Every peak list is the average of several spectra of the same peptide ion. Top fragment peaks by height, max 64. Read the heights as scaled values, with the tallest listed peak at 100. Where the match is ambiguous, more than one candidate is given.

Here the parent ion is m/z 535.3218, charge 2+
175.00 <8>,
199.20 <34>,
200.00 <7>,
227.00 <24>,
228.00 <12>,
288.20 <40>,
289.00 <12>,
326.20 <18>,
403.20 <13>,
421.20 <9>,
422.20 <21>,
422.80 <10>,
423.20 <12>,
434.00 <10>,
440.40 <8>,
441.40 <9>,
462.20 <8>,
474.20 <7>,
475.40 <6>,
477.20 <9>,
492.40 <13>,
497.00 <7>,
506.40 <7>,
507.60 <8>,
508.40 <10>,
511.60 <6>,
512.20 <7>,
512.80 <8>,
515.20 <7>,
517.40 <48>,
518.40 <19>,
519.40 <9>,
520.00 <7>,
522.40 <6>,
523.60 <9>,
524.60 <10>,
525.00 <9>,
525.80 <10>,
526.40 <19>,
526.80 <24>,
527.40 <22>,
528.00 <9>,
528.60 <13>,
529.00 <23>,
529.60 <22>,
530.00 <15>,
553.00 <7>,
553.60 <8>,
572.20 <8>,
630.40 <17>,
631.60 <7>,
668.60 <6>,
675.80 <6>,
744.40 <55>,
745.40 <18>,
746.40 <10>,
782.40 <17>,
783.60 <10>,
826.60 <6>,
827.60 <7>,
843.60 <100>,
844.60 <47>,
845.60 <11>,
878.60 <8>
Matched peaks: 175.00 y1 | 288.20 y2 | 403.20 y3 | 517.40 y4 | 630.40 y5 | 744.40 y6 | 843.60 y7 | 326.20 b3 | 440.40 b4 | 782.40 b7 | 878.60 b8-NH3 | 199.20 a2 | 422.20 y7++ or b4-H2O | 526.40 prec-H2O++ | 518.40 y4 isotope | 631.60 y5 isotope | 745.40 y6 isotope | 783.60 b7 isotope | 844.60 y7 isotope
Top candidate: LIVNLNDLR
Certainty: 0.99
Competing matches: -
Molecular formula: C47H84N14O14 | Share of listed intensity explained: 52% | Bonds covered: 7 of 8

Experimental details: Taxonomy: Danio rerio. Fragmentation used: CID. Fragments were measured at unit resolution, so match them within 0.5 m/z.